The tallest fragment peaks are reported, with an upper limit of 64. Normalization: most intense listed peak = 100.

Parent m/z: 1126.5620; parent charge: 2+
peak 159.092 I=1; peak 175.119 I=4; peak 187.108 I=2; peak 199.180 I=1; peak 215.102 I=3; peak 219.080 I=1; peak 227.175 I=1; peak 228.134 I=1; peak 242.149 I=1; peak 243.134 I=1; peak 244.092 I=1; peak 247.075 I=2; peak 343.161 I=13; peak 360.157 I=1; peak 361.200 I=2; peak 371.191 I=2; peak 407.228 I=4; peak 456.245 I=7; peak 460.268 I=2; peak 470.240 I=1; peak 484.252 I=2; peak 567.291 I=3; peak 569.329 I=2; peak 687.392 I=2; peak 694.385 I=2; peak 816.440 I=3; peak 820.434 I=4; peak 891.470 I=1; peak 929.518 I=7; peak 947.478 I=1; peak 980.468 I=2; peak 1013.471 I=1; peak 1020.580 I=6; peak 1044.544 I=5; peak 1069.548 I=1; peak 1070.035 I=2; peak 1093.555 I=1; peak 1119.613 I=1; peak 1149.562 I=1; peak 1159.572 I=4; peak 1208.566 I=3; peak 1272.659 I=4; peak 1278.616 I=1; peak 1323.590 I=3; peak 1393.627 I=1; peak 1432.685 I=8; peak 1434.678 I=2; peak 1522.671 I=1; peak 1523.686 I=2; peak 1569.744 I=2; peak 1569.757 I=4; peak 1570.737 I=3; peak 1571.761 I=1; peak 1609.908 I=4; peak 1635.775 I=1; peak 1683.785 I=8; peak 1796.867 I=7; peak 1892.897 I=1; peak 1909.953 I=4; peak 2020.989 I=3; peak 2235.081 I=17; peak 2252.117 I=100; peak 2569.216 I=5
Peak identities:
y1 175.119
y2 361.200
y3 460.268
y5 687.392
y6 816.440
y7 929.518
y8 1044.544
y9 1159.572
y10 1272.659
y11 1432.685
y12 1569.744
y13 1683.785
y14 1796.867
y15 1909.953
b2 215.102
b3 343.161
b4 456.245
b5 569.329
b7 820.434
b8 980.468
b9 1093.555
b10 1208.566
b11 1323.590
y16-NH3 2020.989
a2 187.108
prec 2252.117
imm W 159.092
y12 isotope 1570.737
Suggested sequence: DVQILNHC(+57.02)IDDIENLVWR
Estimated probability: 99%
Mass error: +1.7 ppm; Intensity explained: 72%; Bonds covered: 15 of 17; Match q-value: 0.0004; Precursor neutral mass: 2251.109 Da

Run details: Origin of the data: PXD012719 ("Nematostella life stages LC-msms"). The sample material stems from Nematostella vectensis. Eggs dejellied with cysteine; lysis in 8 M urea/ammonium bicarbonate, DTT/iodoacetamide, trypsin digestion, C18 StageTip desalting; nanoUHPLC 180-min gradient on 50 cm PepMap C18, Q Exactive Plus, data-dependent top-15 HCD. The peptides come from proteins digested with trypsin. Processing: isotope clusters collapsed and converted to charge 1; other peaks left as measured.